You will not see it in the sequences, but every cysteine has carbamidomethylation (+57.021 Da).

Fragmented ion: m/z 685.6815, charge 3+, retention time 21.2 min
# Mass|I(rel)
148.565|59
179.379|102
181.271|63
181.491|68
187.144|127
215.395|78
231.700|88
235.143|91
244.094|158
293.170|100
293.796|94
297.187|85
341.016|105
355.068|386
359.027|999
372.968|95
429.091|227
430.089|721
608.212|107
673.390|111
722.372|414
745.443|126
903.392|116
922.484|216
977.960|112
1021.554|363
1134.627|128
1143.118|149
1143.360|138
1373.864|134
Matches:
1. DQEFISNSIVSLGEFIEK, 90%
Modified residues: none
Chemical formula: C92H143N21O32
Calculated monoisotopic mass: 2054.0208 Da
Share of listed intensity explained: 24%
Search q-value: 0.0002
Protein match: Outer membrane protein assembly factor BamD (bamD, O25930)
Species: Helicobacter pylori
Order not shown by the fragments: D1-Q2, E3-S8, S11-L12, G13-K18
Annotation: y(6) = 722.37; y(9) = 1021.55; y(8) = 922.48; b(2) = 244.09; y(10) = 1134.63; b(8)-H2O = 903.39

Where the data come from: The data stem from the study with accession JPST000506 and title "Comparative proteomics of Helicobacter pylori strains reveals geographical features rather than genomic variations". Sample details: organism: Helicobacter pylori. Proteolytic enzyme: trypsin.